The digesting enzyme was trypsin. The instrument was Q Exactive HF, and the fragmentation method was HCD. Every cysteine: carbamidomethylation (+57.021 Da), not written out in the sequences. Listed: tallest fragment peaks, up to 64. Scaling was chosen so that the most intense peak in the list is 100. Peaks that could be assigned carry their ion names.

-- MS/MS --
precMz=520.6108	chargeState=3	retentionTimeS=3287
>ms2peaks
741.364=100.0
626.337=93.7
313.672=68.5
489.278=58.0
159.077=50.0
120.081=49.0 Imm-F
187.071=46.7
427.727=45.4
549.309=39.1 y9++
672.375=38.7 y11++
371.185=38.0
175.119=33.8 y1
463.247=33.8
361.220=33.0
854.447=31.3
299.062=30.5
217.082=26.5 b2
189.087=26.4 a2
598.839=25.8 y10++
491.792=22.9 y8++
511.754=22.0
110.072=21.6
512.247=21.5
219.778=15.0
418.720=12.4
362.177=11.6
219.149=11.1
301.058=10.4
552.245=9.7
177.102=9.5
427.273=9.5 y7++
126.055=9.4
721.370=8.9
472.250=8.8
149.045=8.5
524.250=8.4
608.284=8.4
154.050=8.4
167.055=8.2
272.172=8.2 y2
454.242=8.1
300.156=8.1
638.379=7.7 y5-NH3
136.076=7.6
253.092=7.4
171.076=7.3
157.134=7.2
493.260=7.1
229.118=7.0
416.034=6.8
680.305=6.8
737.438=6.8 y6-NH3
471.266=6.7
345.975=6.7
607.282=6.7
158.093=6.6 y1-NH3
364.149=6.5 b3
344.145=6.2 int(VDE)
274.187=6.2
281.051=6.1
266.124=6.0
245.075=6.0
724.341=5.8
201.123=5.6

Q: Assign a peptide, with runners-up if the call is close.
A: SEFVDEVVNIRPR, probability 99%